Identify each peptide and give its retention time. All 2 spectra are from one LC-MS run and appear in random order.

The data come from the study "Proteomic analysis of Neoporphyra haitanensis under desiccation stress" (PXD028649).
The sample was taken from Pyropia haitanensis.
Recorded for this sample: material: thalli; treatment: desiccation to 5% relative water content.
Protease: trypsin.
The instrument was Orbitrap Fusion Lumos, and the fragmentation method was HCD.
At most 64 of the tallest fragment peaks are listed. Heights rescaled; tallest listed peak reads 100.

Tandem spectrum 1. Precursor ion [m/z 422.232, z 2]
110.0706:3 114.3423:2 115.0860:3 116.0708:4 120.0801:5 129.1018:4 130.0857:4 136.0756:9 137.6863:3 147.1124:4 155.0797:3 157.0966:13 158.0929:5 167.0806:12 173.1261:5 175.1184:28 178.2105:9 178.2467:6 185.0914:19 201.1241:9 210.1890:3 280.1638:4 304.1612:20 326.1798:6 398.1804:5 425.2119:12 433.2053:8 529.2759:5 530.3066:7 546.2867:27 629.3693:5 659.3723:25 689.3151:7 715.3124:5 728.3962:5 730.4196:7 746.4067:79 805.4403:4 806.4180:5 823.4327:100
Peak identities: y1 +R at 175.1184 | y2 +E at 304.1612 | y3 +E at 433.2053 | y4 +L at 546.2867 | y5 +I at 659.3723 | y6 +S at 746.4067 | b2 +PS at 185.0914 | y1-NH3 at 158.0929 | y6-H2O at 728.3962 | b2-H2O at 167.0806 | b3-H2O at 280.1638 | a2 at 157.0966 | int(SI) at 201.1241
Top hit: PSILEER
Est. probability: 99%
Other possibilities: nothing close
Retention time: 18.3 min

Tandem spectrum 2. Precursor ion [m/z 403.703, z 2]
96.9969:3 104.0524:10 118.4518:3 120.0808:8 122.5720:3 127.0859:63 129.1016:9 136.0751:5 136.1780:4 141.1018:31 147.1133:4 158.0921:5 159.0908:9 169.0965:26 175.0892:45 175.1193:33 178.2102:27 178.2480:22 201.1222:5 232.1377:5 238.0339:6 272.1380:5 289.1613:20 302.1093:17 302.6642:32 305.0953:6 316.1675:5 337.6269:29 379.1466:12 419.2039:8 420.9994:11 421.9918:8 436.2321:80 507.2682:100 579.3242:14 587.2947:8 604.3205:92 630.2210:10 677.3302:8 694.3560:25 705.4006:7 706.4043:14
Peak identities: y1 +R at 175.1193 | y2 +G at 232.1377 | y3 +G at 289.1613 | y4 +F at 436.2321 | y5 +A at 507.2682 | y6 +P at 604.3205 | y6 2+ at 302.6642 | y1-NH3 at 158.0921 | y4-NH3 at 419.2039 | y6-NH3 at 587.2947 | a2 at 175.0892 | int(PA-CO) at 141.1018 | int(PA) at 169.0965 | int(PAF) at 316.1675 | Imm-M at 104.0524 | Imm-F at 120.0808
Top hit: AMPAFGGR
Est. probability: 99%
Other possibilities: nothing close
Retention time: 19.7 min